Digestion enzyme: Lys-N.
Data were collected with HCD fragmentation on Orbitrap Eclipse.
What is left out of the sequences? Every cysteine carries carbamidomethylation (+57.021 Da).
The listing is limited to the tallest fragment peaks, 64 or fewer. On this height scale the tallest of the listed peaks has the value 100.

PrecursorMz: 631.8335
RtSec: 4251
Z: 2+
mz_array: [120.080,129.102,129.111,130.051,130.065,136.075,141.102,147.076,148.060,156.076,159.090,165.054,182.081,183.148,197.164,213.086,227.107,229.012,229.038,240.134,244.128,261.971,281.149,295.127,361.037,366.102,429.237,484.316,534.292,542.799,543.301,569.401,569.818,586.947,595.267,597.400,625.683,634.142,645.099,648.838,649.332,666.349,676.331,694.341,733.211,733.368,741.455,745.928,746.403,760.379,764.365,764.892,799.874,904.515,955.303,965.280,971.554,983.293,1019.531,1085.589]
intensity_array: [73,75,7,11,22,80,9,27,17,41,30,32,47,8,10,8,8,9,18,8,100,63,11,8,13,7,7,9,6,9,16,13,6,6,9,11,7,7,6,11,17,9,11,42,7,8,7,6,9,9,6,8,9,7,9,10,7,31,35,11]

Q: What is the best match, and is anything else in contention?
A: KIELLGSYDPQ
Confidence: 99%

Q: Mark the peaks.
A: 147.076 is y1; 244.128 is y2; 484.316 is b4; 597.400 is b5; 741.455 is b7; 904.515 is b8; 1019.531 is b9; 130.051 is y1-NH3; 569.401 is a5; 136.075 is Imm-Y

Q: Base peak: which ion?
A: Assignment for m/z 244.128: y2, i.e. the last 2 residues (PQ), charge 1+.

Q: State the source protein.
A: Low molecular weight phosphotyrosine protein phosphatase (ACP1, P24666), residues 113 to 123.

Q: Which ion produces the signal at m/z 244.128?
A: m/z 244.128 = y2; the last 2 residues (PQ), charge 1+.